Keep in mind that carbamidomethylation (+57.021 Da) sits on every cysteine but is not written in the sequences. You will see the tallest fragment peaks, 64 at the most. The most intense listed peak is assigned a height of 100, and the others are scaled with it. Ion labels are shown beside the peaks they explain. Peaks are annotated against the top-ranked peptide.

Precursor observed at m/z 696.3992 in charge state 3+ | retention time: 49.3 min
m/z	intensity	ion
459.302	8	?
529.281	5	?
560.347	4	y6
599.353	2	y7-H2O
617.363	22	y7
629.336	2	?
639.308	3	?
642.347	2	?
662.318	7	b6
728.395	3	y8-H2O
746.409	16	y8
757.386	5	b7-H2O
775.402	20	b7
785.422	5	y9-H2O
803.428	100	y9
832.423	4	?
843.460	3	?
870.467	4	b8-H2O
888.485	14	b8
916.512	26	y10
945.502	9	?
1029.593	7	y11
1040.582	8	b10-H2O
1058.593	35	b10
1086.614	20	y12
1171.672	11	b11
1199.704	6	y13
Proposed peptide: FVGTEQILLGLIGEGTGIAAK (very strong, 99%)
Mods: none; Chemical formula: C95H159N23O29; Cleavages seen: 10 of 20; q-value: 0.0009

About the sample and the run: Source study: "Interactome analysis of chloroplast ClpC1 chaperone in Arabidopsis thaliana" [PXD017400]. Sample origin: Arabidopsis thaliana. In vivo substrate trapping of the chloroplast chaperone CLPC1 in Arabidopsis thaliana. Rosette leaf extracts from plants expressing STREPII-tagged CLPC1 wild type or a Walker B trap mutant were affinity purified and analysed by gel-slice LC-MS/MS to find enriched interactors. Recorded for this sample: material: rosette leaf, StrepTactin affinity eluate. enzyme=trypsin. Spectra were acquired on Q Exactive.